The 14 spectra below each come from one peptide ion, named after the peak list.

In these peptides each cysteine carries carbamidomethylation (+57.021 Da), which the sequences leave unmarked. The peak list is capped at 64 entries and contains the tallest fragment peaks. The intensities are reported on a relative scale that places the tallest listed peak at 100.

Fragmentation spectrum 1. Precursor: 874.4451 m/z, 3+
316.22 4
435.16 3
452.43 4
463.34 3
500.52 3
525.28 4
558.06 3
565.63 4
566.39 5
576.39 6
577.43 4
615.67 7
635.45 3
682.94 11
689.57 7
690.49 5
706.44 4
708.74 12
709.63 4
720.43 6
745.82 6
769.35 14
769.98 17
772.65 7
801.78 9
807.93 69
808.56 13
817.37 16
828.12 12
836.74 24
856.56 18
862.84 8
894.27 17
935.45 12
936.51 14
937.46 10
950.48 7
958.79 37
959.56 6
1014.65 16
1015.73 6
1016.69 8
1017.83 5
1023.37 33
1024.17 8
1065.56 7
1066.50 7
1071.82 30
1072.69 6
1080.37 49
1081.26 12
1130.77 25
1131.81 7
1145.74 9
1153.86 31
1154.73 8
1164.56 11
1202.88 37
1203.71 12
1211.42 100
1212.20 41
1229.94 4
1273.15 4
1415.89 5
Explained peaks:
* 316.22 = b3
* 576.39 = y5
* 615.67 = y11++
* 689.57 = y6
* 706.44 = b6
* 708.74 = y12++
* 772.65 = y13++
* 807.93 = y20+++
* 817.37 = y7 or b7-H2O
* 836.74 = y14++
* 950.48 = b8
* 958.79 = y16++
* 1016.69 = y9
* 1017.83 = y9 iso1
* 1023.37 = y17++ or b17++
* 1080.37 = y18++ or b18++
* 1130.77 = y10 or b19++
* 1153.86 = y19++
* 1211.42 = y20++
* 1415.89 = y12
Rank 1: SIDFNEEDQKWVNQAQLLTSKK
Assignment confidence: confident, 99%
Could also be: -
Elemental formula: C115H181N31O39
Bonds covered: 10 of 21
Protein's organism: Staphylococcus aureus

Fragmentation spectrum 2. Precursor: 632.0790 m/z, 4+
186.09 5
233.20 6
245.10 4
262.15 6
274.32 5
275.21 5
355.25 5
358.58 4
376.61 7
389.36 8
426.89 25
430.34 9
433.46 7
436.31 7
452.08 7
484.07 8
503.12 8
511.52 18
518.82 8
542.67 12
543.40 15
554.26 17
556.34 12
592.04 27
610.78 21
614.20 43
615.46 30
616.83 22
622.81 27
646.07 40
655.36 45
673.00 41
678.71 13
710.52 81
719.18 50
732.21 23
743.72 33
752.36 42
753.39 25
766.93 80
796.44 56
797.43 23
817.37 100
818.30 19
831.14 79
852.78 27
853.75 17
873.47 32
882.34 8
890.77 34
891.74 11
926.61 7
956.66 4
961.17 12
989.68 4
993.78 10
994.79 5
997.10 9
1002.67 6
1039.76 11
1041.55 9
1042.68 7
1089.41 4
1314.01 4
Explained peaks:
* 245.10 = b2-H2O
* 275.21 = y2
* 389.36 = y3
* 554.26 = y14+++ or b10++
* 592.04 = y15+++
* 646.07 = y11++
* 710.52 = y12++
* 752.36 = b7
* 753.39 = b7 iso1
* 766.93 = y13++
* 831.14 = y14++
* 961.17 = y16++
Rank 1: YVGDVAFLQIEPVEGELNYNKK
Assignment confidence: probable, 90%
Could also be: -
Elemental formula: C116H177N27O36
Bonds covered: 8 of 21
Protein's organism: Staphylococcus aureus

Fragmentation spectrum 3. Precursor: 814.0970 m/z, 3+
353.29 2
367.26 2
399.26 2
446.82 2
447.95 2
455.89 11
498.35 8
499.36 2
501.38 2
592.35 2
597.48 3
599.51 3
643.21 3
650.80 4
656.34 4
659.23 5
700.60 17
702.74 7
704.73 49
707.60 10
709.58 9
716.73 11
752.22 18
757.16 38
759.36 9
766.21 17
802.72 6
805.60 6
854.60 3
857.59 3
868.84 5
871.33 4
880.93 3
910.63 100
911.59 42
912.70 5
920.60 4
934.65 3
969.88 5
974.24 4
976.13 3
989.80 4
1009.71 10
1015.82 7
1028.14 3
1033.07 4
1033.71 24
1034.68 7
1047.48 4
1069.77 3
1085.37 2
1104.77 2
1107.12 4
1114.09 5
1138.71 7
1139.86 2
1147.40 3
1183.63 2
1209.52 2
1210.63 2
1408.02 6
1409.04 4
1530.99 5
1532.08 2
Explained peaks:
* 455.89 = y7++
* 599.51 = y4
* 700.60 = y5
* 704.73 = y12++
* 707.60 = b13-H2O++
* 716.73 = b13++
* 752.22 = y13-H2O++
* 757.16 = b14-H2O++
* 766.21 = b14++
* 805.60 = b15-H2O++
* 871.33 = b16++
* 910.63 = y7
* 911.59 = y7 iso1
* 920.60 = b8
* 1009.71 = y8
* 1033.71 = b9
* 1034.68 = b9 iso1
* 1138.71 = y9
* 1139.86 = y9 iso1
* 1530.99 = b14
* 1532.08 = b14 iso1
Rank 1: VEKEGLYTIPTAEVPLTNFYR
Assignment confidence: probable, 90%
Could also be: -
Elemental formula: C113H174N26O34
Bonds covered: 7 of 20
Protein's organism: Staphylococcus aureus

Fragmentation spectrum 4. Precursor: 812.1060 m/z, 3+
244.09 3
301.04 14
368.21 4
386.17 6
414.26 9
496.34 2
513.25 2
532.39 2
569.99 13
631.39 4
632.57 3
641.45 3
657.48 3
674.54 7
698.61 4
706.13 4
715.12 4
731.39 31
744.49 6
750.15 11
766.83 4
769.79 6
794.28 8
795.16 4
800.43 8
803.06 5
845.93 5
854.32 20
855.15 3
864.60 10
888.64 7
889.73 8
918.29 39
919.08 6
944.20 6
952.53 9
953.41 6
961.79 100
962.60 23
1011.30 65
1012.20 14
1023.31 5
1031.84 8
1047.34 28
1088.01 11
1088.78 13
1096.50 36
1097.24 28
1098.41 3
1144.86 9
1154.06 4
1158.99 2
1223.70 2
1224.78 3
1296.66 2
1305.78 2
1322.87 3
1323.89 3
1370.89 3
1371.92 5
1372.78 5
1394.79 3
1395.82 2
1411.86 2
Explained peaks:
* 657.48 = y7
* 744.49 = y8
* 845.93 = b16++
* 854.32 = y10-H2O
* 855.15 = y10-H2O iso1
* 888.64 = b8
* 1088.01 = y22++
* 1088.78 = y12
* 1096.50 = b22++
* 1144.86 = b23++
Rank 1: LFLLCLAGLVFVSEAGSVGAGEPK
Assignment confidence: probable, 90%
Could also be: -
Elemental formula: C112H180N26O32S
Bonds covered: 7 of 23
Protein's organism: Bos taurus

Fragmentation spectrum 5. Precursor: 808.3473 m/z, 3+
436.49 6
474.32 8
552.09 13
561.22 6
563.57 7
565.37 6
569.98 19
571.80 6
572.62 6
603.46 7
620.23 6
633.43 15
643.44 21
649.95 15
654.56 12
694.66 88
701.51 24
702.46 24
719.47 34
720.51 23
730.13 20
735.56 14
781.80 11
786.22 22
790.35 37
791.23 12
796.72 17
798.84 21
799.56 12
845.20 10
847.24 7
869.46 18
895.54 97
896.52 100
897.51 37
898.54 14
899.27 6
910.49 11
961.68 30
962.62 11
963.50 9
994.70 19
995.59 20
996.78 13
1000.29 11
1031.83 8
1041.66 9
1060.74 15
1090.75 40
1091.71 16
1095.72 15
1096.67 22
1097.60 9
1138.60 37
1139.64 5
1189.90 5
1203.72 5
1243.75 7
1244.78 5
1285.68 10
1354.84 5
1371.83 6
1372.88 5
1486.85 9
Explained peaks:
* 563.57 = b10++
* 565.37 = y4
* 569.98 = y9++
* 643.44 = b11++
* 649.95 = y10++
* 798.84 = b14-H2O++
* 845.20 = y13++
* 910.49 = y7
* 994.70 = b17++
* 1041.66 = y8
* 1138.60 = y9
* 1139.64 = y9 iso1
* 1285.68 = b11
Rank 1: YDKGEAAYLNCPMTEDEFNR
Assignment confidence: probable, 90%
Could also be: -
Elemental formula: C103H151N27O37S2
Bonds covered: 7 of 19
Protein's organism: Staphylococcus aureus

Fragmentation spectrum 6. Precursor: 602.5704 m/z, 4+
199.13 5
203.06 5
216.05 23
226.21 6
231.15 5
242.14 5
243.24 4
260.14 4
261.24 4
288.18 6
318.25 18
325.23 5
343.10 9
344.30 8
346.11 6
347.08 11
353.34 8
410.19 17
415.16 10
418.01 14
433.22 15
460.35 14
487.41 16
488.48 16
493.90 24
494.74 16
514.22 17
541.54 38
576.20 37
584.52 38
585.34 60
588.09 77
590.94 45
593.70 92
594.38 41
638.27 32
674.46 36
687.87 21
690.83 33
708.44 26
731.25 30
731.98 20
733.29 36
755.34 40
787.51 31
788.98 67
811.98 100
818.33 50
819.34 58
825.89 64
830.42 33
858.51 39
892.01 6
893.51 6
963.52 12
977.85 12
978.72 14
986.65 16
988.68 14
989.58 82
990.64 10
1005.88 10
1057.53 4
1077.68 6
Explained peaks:
* 199.13 = b2-NH3
* 216.05 = b2
* 347.08 = y3
* 418.01 = b8++
* 460.35 = y4
* 638.27 = b12++
* 687.87 = b19+++
* 733.29 = y7
* 787.51 = y14++
* 989.58 = y18++
Rank 1: SKTLYAGIIDGRNVWASDIEAK
Assignment confidence: probable, 90%
Could also be: -
Elemental formula: C107H171N29O34
Bonds covered: 7 of 21
Protein's organism: Staphylococcus aureus

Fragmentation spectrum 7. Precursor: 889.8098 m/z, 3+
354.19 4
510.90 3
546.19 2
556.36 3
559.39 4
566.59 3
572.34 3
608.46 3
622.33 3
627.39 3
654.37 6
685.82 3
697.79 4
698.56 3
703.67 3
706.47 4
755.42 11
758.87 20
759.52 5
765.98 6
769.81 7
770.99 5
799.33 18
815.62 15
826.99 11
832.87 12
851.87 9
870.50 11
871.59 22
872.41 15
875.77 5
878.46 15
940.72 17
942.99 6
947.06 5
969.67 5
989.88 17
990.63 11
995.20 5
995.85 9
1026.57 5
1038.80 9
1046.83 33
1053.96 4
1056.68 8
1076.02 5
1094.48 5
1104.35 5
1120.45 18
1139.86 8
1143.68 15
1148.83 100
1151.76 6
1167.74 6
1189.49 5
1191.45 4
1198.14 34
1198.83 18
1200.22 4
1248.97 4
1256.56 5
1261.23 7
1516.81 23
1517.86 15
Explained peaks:
* 354.19 = b4-H2O
* 559.39 = b6-NH3
* 572.34 = y10++
* 608.46 = y5
* 706.47 = b13++
* 755.42 = y6
* 758.87 = y13++
* 799.33 = y21+++
* 815.62 = y14++
* 832.87 = y22+++
* 851.87 = y23+++
* 870.50 = y7
* 940.72 = y16++
* 969.67 = y8
* 989.88 = y17++
* 1046.83 = y18++
* 1056.68 = y9
* 1120.45 = y19++
* 1139.86 = y20-H2O++
* 1143.68 = y10
* 1148.83 = y20++
* 1151.76 = b11
* 1198.14 = y21++
* 1248.97 = y22++
* 1261.23 = b23++
* 1516.81 = y13
* 1517.86 = y13 iso1
Rank 1: NGTVGFLVLHIPYISSVDFGKFEK
Assignment confidence: confident, 99%
Could also be: -
Elemental formula: C127H191N29O34
Bonds covered: 18 of 23
Protein's organism: Staphylococcus aureus

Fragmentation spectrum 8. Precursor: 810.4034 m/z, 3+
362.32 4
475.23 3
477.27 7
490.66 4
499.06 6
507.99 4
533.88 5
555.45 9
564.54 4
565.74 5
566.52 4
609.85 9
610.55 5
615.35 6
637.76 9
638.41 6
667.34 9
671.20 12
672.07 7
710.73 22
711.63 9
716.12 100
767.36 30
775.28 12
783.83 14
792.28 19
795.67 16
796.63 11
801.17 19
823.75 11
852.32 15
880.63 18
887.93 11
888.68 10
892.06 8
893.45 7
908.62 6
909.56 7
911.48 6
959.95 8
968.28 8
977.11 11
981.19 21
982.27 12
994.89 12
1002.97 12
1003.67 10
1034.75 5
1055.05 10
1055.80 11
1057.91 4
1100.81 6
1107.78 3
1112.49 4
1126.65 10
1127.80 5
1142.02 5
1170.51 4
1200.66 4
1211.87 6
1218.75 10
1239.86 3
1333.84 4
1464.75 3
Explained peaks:
* 362.32 = y3
* 477.27 = y4
* 555.45 = a6
* 609.85 = y11++
* 667.34 = y12++
* 767.36 = b8
* 775.28 = y14++
* 880.63 = b9
* 888.68 = y16++
* 892.06 = b17++
* 893.45 = y8
* 911.48 = b18-H2O++
* 977.11 = b19++
* 1034.75 = b20++
* 1142.02 = b22++
* 1200.66 = y11-H2O
* 1211.87 = b12
* 1218.75 = y11
* 1333.84 = y12
Rank 1: RGAANLALISEDPDLMDGIDSQK
Assignment confidence: probable, 90%
Could also be: -
Elemental formula: C101H169N29O38S
Bonds covered: 10 of 22
Protein's organism: Staphylococcus aureus

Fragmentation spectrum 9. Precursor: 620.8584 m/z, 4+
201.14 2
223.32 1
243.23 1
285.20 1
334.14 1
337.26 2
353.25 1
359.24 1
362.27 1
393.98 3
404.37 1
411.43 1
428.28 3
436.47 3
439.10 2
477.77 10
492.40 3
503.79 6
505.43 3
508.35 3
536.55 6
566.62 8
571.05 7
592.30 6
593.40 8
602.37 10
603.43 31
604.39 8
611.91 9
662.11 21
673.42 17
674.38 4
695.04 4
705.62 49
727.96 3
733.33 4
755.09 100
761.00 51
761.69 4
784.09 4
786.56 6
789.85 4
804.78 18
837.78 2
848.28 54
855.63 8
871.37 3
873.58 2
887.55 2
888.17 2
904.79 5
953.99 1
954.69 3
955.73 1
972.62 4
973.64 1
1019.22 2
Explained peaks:
* 505.43 = y8++
* 571.05 = b11-H2O++
* 603.43 = y16+++
* 662.11 = y11++
* 673.42 = b6
* 674.38 = b6 iso1
* 705.62 = y12++
* 755.09 = y13++
* 761.00 = y20+++
* 786.56 = b7
* 804.78 = y14++
* 848.28 = y15++
* 855.63 = b8-H2O
* 904.79 = y16++
* 954.69 = b9-H2O
* 955.73 = b9-H2O iso1
* 972.62 = b9
* 973.64 = b9 iso1
Rank 1: ISPFDILSVVSALEIILTEHRK
Assignment confidence: confident, 99%
Could also be: -
Elemental formula: C114H190N28O33
Bonds covered: 8 of 21
Protein's organism: Staphylococcus aureus

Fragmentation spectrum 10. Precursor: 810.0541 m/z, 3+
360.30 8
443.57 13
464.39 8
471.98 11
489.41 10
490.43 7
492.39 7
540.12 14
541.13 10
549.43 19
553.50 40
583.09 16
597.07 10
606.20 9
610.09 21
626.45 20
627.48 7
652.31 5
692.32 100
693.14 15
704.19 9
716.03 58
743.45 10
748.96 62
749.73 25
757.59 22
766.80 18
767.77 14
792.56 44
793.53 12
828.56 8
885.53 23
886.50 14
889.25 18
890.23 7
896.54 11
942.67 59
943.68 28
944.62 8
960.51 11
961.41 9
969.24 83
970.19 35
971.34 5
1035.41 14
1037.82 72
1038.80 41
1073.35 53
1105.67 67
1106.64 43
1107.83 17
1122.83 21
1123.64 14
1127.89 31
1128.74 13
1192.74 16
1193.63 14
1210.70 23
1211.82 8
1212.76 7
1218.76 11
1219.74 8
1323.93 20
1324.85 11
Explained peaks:
* 360.30 = y3
* 443.57 = y8++
* 464.39 = a5
* 471.98 = y9++
* 489.41 = y4
* 492.39 = b5
* 549.43 = b10++
* 553.50 = y10++
* 597.07 = b11-H2O++
* 606.20 = b11++
* 610.09 = y11++
* 626.45 = y5
* 627.48 = y5 iso1
* 652.31 = b6
* 692.32 = y18+++
* 716.03 = y19+++
* 748.96 = y20+++
* 757.59 = y6
* 828.56 = y7
* 885.53 = y8
* 886.50 = y8 iso1
* 889.25 = y16++
* 896.54 = b8
* 942.67 = y9
* 943.68 = y9 iso1
* 969.24 = y17++
* 1035.41 = b19++
* 1037.82 = y18++
* 1073.35 = y19++
* 1105.67 = y10
* 1106.64 = y10 iso1
* 1122.83 = y20++
* 1127.89 = b21++
* 1210.70 = b11
* 1211.82 = b11 iso1
* 1218.76 = y11
* 1219.74 = y11 iso1
Rank 1: AIVAHCEDNSLIYGGAMHEGKR
Assignment confidence: confident, 99%
Could also be: -
Elemental formula: C102H162N32O33S2
Bonds covered: 17 of 21
Protein's organism: Staphylococcus aureus

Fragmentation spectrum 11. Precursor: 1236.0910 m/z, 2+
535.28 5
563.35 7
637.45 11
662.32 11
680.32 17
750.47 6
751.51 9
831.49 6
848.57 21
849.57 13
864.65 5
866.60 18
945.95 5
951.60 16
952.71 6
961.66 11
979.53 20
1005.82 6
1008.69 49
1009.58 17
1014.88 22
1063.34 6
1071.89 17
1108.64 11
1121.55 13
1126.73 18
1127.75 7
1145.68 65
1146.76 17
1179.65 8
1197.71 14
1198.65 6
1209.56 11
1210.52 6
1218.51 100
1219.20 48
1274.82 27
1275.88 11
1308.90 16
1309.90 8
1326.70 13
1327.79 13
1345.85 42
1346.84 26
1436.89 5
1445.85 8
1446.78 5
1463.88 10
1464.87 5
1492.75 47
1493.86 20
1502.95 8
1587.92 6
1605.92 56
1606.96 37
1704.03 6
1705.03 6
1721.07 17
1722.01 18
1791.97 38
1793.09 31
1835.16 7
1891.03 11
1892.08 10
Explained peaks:
* 563.35 = b5-H2O
* 637.45 = y4
* 662.32 = b6-H2O
* 680.32 = b6
* 750.47 = y5
* 751.51 = b7
* 848.57 = b8-H2O
* 864.65 = y6
* 866.60 = b8
* 951.60 = y7
* 952.71 = y7 iso1
* 961.66 = b9-H2O
* 979.53 = b9
* 1005.82 = y17-H2O++
* 1008.69 = y8
* 1009.58 = y8 iso1
* 1014.88 = y17++
* 1071.89 = y18++
* 1108.64 = b10-H2O
* 1126.73 = b10
* 1145.68 = y9
* 1146.76 = y9 iso1
* 1179.65 = b11-H2O
* 1197.71 = b11
* 1198.65 = b11 iso1
* 1274.82 = y10
* 1275.88 = y10 iso1
* 1308.90 = b12-H2O
* 1309.90 = b12-H2O iso1
* 1326.70 = b12
* 1327.79 = b12 iso1
* 1345.85 = y11
* 1346.84 = y11 iso1
* 1445.85 = b13-H2O
* 1463.88 = b13
* 1464.87 = b13 iso1
* 1492.75 = y12
* 1493.86 = y12 iso1
* 1502.95 = b14-H2O
* 1587.92 = y13-H2O
* 1605.92 = y13
* 1606.96 = y13 iso1
* 1721.07 = y14
* 1791.97 = y15
* 1793.09 = y15 iso1
* 1835.16 = b17
* 1891.03 = y16
* 1892.08 = y16 iso1
Rank 1: ETVNHVADLFAEHGSNIWFER
Assignment confidence: confident, 99%
Could also be: -
Elemental formula: C111H159N31O34
Bonds covered: 15 of 20
Protein's organism: Staphylococcus aureus

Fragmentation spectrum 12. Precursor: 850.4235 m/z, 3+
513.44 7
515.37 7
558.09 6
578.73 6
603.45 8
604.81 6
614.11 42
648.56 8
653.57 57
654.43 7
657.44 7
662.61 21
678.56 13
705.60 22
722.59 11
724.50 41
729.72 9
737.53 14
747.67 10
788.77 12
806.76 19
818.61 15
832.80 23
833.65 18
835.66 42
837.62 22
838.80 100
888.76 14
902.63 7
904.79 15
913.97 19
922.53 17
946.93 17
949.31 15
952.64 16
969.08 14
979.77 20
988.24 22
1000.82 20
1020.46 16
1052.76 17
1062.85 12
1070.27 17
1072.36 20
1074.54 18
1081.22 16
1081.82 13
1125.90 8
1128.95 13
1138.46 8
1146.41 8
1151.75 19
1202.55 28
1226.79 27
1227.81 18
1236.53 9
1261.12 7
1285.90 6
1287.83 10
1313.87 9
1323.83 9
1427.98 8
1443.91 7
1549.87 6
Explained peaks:
* 614.11 = y10++
* 648.56 = y11-H2O++
* 653.57 = y5
* 654.43 = y5 iso1
* 657.44 = y11++
* 662.61 = b12++
* 705.60 = y12-H2O++ or b6-NH3
* 722.59 = b6
* 724.50 = y6
* 818.61 = b7-NH3
* 835.66 = b7
* 837.62 = y7
* 904.79 = b16-H2O++ or b8-H2O
* 922.53 = b8
* 949.31 = b17++
* 988.24 = y17++
* 1000.82 = y8
* 1052.76 = y18++
* 1070.27 = b19++
* 1072.36 = y19-H2O++
* 1081.22 = y19++
* 1128.95 = y20-H2O++
* 1151.75 = b20++
* 1202.55 = b21++ or y21-H2O++
* 1226.79 = y10
* 1227.81 = y10 iso1
* 1313.87 = y11
* 1323.83 = b12
* 1427.98 = y12
* 1549.87 = b14
Rank 1: QFIGEFISSLNSPEYIANQYTK
Assignment confidence: confident, 99%
Could also be: -
Elemental formula: C117H173N27O37
Bonds covered: 15 of 21
Protein's organism: Staphylococcus aureus

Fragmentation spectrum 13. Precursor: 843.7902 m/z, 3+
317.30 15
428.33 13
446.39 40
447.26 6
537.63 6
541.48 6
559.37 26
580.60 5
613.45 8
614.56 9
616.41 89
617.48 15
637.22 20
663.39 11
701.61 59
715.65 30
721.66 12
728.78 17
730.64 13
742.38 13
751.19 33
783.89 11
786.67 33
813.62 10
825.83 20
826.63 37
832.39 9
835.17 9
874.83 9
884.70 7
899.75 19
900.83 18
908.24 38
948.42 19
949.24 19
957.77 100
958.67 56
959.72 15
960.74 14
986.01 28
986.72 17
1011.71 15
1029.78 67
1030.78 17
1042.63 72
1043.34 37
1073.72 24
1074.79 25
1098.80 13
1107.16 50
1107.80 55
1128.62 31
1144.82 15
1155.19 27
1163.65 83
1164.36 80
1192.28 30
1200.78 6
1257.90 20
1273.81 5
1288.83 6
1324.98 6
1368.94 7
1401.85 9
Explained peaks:
* 317.30 = y3
* 428.33 = y4-H2O
* 446.39 = y4
* 447.26 = y4 iso1
* 537.63 = b10++
* 541.48 = y5-H2O
* 559.37 = y5
* 616.41 = y6
* 617.48 = y6 iso1
* 637.22 = b12++
* 701.61 = b13++
* 715.65 = y7
* 751.19 = b14++
* 786.67 = b15++
* 835.17 = b16-H2O++
* 908.24 = b17++
* 957.77 = b18++
* 986.01 = b19++
* 1011.71 = y10-H2O
* 1029.78 = y10
* 1030.78 = y10 iso1
* 1042.63 = b20++
* 1073.72 = b10
* 1107.16 = b21++
* 1128.62 = y11
* 1144.82 = b11
* 1163.65 = b22++
* 1192.28 = b23++
* 1257.90 = y12
* 1368.94 = y13-NH3
* 1401.85 = b13
Rank 1: IFSLKGNEALAQEVADQVGIELGK
Assignment confidence: confident, 99%
Could also be: -
Elemental formula: C112H185N29O37
Bonds covered: 13 of 23
Protein's organism: Staphylococcus aureus

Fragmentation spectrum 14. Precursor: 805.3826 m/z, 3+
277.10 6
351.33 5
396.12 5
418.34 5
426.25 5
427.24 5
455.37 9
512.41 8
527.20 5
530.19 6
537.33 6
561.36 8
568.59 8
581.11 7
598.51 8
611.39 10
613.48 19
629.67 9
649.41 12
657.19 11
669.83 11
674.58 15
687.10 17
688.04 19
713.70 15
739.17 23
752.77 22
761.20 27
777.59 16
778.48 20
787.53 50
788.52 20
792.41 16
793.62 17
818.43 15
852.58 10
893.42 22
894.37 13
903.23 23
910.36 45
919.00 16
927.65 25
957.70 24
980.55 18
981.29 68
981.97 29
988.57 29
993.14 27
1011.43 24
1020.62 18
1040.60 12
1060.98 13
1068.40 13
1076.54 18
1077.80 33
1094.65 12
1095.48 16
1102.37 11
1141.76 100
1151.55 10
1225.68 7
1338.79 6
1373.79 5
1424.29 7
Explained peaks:
* 512.41 = y9++
* 561.36 = y5
* 611.39 = y11-H2O++
* 649.41 = b5
* 669.83 = y12++
* 752.77 = b14++
* 893.42 = y8-NH3
* 894.37 = y8-NH3 iso1
* 910.36 = y8
* 927.65 = b17++
* 1011.43 = b19-H2O++
* 1020.62 = b19++
* 1076.54 = b10
* 1077.80 = b20++
* 1141.76 = b21++
* 1338.79 = y12
Rank 1: EEFDKALGDAVESIYDASVNKN
Assignment confidence: probable, 90%
Could also be: -
Elemental formula: C104H160N26O40
Bonds covered: 8 of 21
Protein's organism: Staphylococcus aureus

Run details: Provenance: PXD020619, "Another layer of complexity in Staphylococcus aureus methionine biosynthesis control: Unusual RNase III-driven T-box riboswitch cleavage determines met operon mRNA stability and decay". The sample originates from Staphylococcus aureus subsp. aureus str. Newman. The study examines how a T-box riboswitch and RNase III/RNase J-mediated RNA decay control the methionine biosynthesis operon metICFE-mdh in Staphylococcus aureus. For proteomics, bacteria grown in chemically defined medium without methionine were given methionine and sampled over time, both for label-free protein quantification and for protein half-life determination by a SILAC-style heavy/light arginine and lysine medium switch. Protease for the digest: trypsin. Expect fragment mass errors of up to 0.5 m/z.